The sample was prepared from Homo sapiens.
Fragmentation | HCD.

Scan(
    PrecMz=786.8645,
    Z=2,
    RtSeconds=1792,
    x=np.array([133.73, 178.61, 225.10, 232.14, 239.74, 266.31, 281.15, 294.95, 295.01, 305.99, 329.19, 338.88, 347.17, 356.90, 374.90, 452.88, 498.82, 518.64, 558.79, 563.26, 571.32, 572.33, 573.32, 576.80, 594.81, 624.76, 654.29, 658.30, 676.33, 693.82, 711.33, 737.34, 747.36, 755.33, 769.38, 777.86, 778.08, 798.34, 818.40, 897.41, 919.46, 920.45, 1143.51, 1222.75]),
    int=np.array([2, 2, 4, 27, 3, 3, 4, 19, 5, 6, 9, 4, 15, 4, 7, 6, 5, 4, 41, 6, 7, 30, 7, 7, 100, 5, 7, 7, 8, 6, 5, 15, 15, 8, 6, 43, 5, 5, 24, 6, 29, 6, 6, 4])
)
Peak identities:
232.14	y2
347.17	y3
654.29	b7
658.30	y13 2+
676.33	y6
693.82	y14 2+
737.34	y15 2+
747.36	y7
755.33	b8
777.86	p-H2O 2+
818.40	y8
897.41	b10
919.46	y9
Match: VSAGDSHTAALTDDGR (99%)
Elemental formula: C62H101N21O27
Matched intensity: 39%
Cleavages seen: 9 of 15
Neutral mass: 1571.714 Da